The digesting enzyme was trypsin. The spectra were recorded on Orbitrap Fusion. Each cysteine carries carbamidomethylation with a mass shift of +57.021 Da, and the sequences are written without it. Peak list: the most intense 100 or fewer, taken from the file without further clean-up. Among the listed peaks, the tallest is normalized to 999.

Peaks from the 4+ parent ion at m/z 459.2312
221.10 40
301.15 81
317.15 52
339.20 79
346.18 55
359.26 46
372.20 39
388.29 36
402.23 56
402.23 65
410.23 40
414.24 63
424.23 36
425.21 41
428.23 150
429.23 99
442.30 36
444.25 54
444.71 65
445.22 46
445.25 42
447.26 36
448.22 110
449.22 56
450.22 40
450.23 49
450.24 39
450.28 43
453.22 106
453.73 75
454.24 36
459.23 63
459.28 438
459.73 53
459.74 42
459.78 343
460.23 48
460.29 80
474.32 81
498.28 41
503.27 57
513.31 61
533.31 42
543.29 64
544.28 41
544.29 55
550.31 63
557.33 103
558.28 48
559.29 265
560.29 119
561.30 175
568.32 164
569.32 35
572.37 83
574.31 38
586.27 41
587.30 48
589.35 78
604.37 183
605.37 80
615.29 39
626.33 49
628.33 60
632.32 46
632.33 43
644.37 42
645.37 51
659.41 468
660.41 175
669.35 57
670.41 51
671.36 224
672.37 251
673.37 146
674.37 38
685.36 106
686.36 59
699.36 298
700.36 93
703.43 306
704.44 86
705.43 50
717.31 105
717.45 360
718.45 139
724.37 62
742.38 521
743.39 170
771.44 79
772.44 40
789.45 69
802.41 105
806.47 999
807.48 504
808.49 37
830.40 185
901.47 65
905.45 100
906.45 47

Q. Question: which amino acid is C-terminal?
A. K (lysine).

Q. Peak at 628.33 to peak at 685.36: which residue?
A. With a residue mass of 57.02, glycine (G) matches the gap of 57.03.

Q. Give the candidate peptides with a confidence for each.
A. LNRPSMMVYGGSIHSGK
Confidence: near certain, 99%

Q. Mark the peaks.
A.
- 742.38: y8
- 699.36: b6
- 671.36: a6
- 830.40: b7
- 743.39: y8 isotope
- 568.32: b5
- 428.23: y4
- 453.22: y9(2+)
- 685.36: y7
- 802.41: a7
- 905.45: y9
- 700.36: b6 isotope
- 453.73: y9(2+) isotope
- 444.71: y9-NH3(2+)
- 459.23: precursor(4+)
- 550.31: b5-H2O
- 724.37: y8-H2O
- 628.33: y6
- 686.36: y7 isotope
- 906.45: y9 isotope
- 425.21: int. SIHS
- 569.32: b5 isotope

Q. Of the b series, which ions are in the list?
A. b5, b6 and b7.

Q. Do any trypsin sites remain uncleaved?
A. Missed sites: 0.

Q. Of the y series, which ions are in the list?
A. y4, y6, y7, y8 and y9.

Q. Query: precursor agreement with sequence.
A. Computed m/z 459.2329, giving -3.7 ppm error.